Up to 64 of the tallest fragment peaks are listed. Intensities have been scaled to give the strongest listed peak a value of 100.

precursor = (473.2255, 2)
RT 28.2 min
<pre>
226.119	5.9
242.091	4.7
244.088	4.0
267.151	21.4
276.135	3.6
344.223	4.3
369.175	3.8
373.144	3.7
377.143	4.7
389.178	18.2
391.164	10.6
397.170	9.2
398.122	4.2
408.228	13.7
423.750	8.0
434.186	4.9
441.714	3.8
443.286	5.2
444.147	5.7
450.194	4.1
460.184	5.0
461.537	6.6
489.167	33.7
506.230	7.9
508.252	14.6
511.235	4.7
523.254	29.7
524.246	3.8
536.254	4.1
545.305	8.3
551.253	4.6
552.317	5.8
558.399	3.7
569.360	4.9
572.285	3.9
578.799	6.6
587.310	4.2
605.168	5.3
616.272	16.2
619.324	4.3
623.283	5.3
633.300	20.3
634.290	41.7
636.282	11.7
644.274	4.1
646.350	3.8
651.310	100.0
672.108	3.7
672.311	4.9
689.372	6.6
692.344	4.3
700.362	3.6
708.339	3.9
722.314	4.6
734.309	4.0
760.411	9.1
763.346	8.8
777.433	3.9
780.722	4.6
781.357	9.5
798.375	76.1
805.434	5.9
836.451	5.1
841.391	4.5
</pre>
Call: FFQDFNK
Match probability: 98%
Bond coverage: 4 of 6
From protein: Phytoene desaturase (SAMN05444388_10339, A0A1M5KE73)
Protein positions: 67-73
Species: Flavobacterium johnsoniae
Measured neutral mass: 944.436 Da
Stretches of unproven order: F5-K7
Ion assignments: 267.151 -> a2; 276.135 -> FQ internal; 377.143 -> DFN internal; 391.164 -> FQD internal; 408.228 -> y3; 506.230 -> y4-NH3; 523.254 -> y4; 633.300 -> y5-H2O; 634.290 -> y5-NH3; 651.310 -> y5; 781.357 -> y6-NH3; 798.375 -> y6

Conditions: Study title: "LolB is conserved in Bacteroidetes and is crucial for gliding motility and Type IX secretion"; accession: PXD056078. Origin (species): Flavobacterium johnsoniae. Digestion was done with trypsin. Spectra were acquired on timsTOF Pro.